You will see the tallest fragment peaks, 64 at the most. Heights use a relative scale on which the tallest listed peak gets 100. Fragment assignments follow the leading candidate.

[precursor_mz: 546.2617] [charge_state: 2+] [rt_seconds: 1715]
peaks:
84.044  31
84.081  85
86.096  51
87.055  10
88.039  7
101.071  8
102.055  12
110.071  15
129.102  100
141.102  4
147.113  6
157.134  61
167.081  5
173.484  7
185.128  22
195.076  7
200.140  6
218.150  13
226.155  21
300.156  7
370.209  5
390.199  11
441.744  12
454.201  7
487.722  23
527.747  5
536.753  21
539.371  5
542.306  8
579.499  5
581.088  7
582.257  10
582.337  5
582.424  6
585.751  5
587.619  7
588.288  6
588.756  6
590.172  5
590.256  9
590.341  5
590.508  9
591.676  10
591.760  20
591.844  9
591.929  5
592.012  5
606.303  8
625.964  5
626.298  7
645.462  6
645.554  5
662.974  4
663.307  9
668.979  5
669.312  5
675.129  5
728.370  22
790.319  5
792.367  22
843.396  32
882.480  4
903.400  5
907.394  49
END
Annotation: 606.303 [y5] | 792.367 [y7] | 907.394 [y8] | 454.201 [y8²⁺] | 185.128 [b2] | 300.156 [b3] | 903.400 [b8] | 487.722 [b9²⁺] | 542.306 [y5-CH4SO] | 728.370 [y7-CH4SO] | 843.396 [y8-CH4SO] | 157.134 [a2] | 84.044 [imm(E-H2O)] | 86.096 [imm(L/I)] | 87.055 [imm(N)] | 88.039 [imm(D)] | 102.055 [imm(E)]
Putative IDs:
1) ALDGEM(+15.99)RNAV, probability 0.99
Modified residues: oxidation on M6
Error: +1.0 ppm
Explained intensity: 41%
Bonds covered: 5 of 9
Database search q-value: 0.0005
Species: Homo sapiens

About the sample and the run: The sample comes from Homo sapiens. Sample conditions: run type: fraction series; strain: SK-N-MC expressing HLA-A*02:01; material: cells; health: Ewing sarcoma; treatment: interferon gamma; dose: 100 IU/mL; time: 24 h; extract: HLA class I peptides (bb7.2 immunoprecipitation); fraction: 4. Undigested sample; no protease applied. Fragmentation by HCD; spectra measured on Orbitrap Fusion.